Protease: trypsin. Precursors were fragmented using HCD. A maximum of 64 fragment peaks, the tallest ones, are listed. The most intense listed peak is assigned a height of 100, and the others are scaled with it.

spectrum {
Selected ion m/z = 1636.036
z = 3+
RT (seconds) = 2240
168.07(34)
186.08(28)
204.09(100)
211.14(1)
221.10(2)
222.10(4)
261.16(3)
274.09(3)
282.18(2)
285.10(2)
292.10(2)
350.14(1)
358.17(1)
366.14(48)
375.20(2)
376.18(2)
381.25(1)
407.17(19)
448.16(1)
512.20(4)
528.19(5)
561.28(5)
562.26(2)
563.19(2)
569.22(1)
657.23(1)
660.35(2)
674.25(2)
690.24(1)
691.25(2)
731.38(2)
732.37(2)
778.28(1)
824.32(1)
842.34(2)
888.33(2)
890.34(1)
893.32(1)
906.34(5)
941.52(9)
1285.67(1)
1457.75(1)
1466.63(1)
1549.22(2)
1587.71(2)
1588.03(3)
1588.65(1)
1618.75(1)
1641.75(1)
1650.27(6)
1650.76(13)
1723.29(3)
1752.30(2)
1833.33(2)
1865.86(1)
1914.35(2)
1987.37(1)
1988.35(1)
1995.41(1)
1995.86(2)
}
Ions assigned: 168.07 ox HexNAc-2H2O | 186.08 ox HexNAc-H2O | 204.09 ox HexNAc | 211.14 internal-PI | 221.10 b2-CH4SO | 261.16 y3 | 282.18 internal-PIA | 285.10 b2 | 358.17 y4-NH3 | 366.14 ox HexHexNAc | 375.20 y4 | 381.25 internal-VPIA | 448.16 b3 | 512.20 ox HexHexNAcFuc | 528.19 ox Hex2HexNAc | 561.28 y5 | 563.19 b4 | 660.35 y6 | 691.25 b5 | 731.38 y7 | 778.28 b6 | 842.34 b7-CH4SO | 888.33 b7-H2O | 906.34 b7 | 941.52 y9 | 1285.67 y12 | 1457.75 y14 | 1650.27 Y1 2+ | 1650.76 Y1 2+ isotope | 1723.29 Y1+Fuc 2+
ID: M[+15.9949]HYDQSQPPYYNVTAMNVPIAVWNGGK plus an N-glycan near 1810 Da; its composition is open
Estimated confidence: probable, 90%